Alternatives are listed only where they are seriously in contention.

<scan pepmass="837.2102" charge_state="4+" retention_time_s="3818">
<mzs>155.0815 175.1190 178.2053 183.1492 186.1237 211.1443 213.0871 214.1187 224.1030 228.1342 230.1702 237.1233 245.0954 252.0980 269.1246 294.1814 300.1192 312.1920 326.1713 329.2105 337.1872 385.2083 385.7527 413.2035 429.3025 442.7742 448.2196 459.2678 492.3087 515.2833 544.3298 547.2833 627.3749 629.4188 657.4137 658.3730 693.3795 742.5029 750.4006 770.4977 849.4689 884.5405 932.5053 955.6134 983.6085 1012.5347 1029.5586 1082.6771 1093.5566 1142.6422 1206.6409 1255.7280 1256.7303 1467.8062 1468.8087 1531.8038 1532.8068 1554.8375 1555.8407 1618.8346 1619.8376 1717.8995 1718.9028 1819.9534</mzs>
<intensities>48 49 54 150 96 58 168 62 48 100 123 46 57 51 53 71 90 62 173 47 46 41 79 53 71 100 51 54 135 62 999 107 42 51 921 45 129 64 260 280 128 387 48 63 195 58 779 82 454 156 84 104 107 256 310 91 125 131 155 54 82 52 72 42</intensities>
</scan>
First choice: K[TMT6plex]ADIINVVNGPITYSPDILPM[Oxidation]VGPHQGVR
How sure: 95%
PTMs: a TMT 6/10/11-plex tag on K1 and oxidation on M21 | Molecular formula: C147[13C]4H246N39[15N]O43S | Mass error: -0.0 ppm | Matched intensity: 95% | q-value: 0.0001 | Taxon: Mus musculus | Residues the ladder does not order: K1-A2, N9-G10, P11-Y14, P16-I18, P20-M21, P24-H25, Q26-V28
Matched peaks:
int. GP 155.0815
y1 175.1190
int. PI-CO 183.1492
int. NV-CO 186.1237
int. PI 211.1443
int. PD 213.0871
int. NV 214.1187
int. IN 228.1342
intact tag 230.1702
int. PM[Oxidation] 245.0954
int. NGP 269.1246
int. PIT-H2O 294.1814
int. SPD 300.1192
int. PIT 312.1920
int. PDI 326.1713
b4²⁺ 329.2105
b5²⁺ 385.7527
int. SPDI 413.2035
b2 429.3025
b6²⁺ 442.7742
y4 459.2678
b7²⁺ 492.3087
y10-CH4SO²⁺ 515.2833
b3 544.3298
y10²⁺ 547.2833
b10²⁺ 627.3749
a4 629.4188
b4 657.4137
y6 693.3795
a5 742.5029
y7 750.4006
b5 770.4977
y8 849.4689
b6 884.5405
y9-CH4SO 932.5053
a7 955.6134
b7 983.6085
y10-CH4SO 1029.5586
b8 1082.6771
y10 1093.5566
y11-CH4SO 1142.6422
y11 1206.6409
y12-CH4SO 1255.7280
y12-CH4SO isotope 1256.7303
y14-CH4SO 1467.8062
y14-CH4SO isotope 1468.8087
y14 1531.8038
y14 isotope 1532.8068
y15-CH4SO 1554.8375
y15-CH4SO isotope 1555.8407
y15 1618.8346
y15 isotope 1619.8376
y16-CH4SO 1717.8995
y16-CH4SO isotope 1718.9028

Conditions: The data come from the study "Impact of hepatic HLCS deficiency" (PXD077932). The sample was obtained from Mus musculus. Recorded for this sample: run type: fraction series; material: liver; genotype: Hlcs floxed; time: 24 h fasted; tmt mix: eGFP-injected control and iCre-injected Hlcs liver knockout; fraction: 7. The proteins had been digested by trypsin. Instrument used: Orbitrap Fusion Lumos. Fragmentation used: HCD.